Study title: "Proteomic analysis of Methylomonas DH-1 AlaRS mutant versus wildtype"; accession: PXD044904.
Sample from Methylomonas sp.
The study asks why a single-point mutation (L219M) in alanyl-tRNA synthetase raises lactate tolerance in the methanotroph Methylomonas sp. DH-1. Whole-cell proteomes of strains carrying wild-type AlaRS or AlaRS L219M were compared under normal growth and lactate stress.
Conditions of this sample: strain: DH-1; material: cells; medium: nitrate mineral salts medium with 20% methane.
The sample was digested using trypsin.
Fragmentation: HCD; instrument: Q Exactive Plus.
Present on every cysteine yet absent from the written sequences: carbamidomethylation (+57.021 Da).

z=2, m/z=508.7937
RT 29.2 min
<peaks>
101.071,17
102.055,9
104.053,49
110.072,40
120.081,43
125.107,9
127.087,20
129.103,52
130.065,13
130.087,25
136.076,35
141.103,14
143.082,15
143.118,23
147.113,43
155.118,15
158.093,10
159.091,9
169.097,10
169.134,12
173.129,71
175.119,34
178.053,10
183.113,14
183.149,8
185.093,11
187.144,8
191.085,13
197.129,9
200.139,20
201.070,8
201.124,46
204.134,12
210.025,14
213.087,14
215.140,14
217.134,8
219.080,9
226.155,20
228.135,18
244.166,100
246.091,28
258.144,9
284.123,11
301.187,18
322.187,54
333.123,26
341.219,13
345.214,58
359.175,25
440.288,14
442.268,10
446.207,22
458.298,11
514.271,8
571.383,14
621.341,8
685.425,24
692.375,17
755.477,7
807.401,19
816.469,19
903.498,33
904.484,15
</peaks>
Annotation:
147.113: y1
244.166: y2
345.214: y3
458.298: y4
571.383: y5
685.425: y6
816.469: y7
903.498: y8
201.124: b2
446.207: b4
129.103: y1-H2O
130.087: y1-NH3
226.155: y2-H2O
440.288: y4-H2O
183.113: b2-H2O
173.129: a2
333.123: internal SMN
341.219: internal NLL
359.175: internal MNL
442.268: internal NLLT
104.053: immonium M
Best hit: LSMNLLTPK (0.99)
Modified residues: none | Formula: C45H81N11O13S | Calculated mass: 1015.5736 Da | Mass error: -0.7 ppm | Intensity explained: 50% | Backbone bonds with an ion: 8 of 8